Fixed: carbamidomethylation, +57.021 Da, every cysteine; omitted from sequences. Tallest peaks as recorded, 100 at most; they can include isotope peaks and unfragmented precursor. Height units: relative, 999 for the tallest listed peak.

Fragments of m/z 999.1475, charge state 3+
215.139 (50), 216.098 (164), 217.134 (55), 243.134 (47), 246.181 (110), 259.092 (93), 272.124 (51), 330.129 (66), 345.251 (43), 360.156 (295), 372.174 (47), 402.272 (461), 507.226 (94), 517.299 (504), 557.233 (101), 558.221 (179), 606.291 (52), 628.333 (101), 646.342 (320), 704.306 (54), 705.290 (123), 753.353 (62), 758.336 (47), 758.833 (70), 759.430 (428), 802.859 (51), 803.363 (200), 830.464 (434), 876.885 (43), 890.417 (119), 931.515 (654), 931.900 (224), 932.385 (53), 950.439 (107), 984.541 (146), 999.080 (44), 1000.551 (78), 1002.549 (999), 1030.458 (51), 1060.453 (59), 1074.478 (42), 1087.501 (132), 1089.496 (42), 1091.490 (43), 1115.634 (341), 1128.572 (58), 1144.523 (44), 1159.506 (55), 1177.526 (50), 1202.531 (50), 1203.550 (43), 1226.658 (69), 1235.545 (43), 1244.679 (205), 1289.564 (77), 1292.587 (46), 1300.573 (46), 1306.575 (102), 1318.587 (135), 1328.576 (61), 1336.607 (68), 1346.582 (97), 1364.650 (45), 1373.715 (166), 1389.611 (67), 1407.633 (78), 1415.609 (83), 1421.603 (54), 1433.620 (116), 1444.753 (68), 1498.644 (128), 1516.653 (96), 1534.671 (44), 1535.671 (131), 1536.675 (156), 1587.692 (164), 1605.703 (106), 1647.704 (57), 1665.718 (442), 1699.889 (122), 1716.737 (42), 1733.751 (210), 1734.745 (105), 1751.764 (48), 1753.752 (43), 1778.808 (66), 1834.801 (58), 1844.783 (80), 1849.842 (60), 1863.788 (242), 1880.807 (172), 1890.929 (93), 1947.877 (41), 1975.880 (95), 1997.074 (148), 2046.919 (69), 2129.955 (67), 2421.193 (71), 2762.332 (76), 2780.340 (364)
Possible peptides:
1. QSPFDFVFHGGSGSTAEEIATALEN[Deamidated]GVVK - confident
Modifications: deamidation on N25
Elemental formula: C133H199N33O46
Error: -1.3 ppm
Protein: Fructose-bisphosphate aldolase (fba2, A0ABY3Z4Z8)
Taxon: Streptomyces rimosus
Measured neutral mass: 2994.421 Da
Interpreted peaks: 215.139 is EI-CO internal, 216.098 is b2, 243.134 is EI internal, 246.181 is y2, 259.092 is EE internal, 272.124 is N[Deamidated]GV internal, 330.129 is AEE internal, 345.251 is y3, 360.156 is PFD internal, 402.272 is y4, 507.226 is PFDF internal, 517.299 is y5, 557.233 is b5-H2O, 558.221 is b5-NH3, 606.291 is PFDFV internal, 628.333 is y6-H2O, 646.342 is y6, 704.306 is b6-H2O, 705.290 is b6-NH3, 759.430 is y7, 802.859 is b16-H2O^2, 830.464 is y8, 931.515 is y9, 931.900 is b18-H2O^2, 932.385 is b18-NH3^2, 950.439 is b8-H2O, 984.541 is y10-H2O, 1002.549 is y10, 1074.478 is b21-H2O^2, 1087.501 is b9-H2O, 1115.634 is y11, 1128.572 is y23-H2O^2, 1144.523 is b10-H2O, 1202.531 is b11-NH3, 1226.658 is y12-H2O, 1244.679 is y12, 1289.564 is b12-NH3, 1306.575 is b12, 1346.582 is b13-NH3, 1373.715 is y13, 1433.620 is b14-NH3, 1444.753 is y14, 1534.671 is b15-NH3, 1605.703 is b16-NH3, 1733.751 is b17-H2O, 1734.745 is b17-H2O M+1, 1751.764 is b17, 1863.788 is b18-NH3, 1880.807 is b18, 1890.929 is y20, 1975.880 is b19-H2O, 2046.919 is b20-H2O, 2421.193 is y24, 2762.332 is y27-H2O, 2780.340 is y27

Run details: Species: Streptomyces rimosus subsp. rimosus. Conditions of this sample: material: cells. Protease: trypsin. The spectra were recorded on Q Exactive HF. Where isotope peaks gave a fragment's charge, it was converted to its singly charged m/z.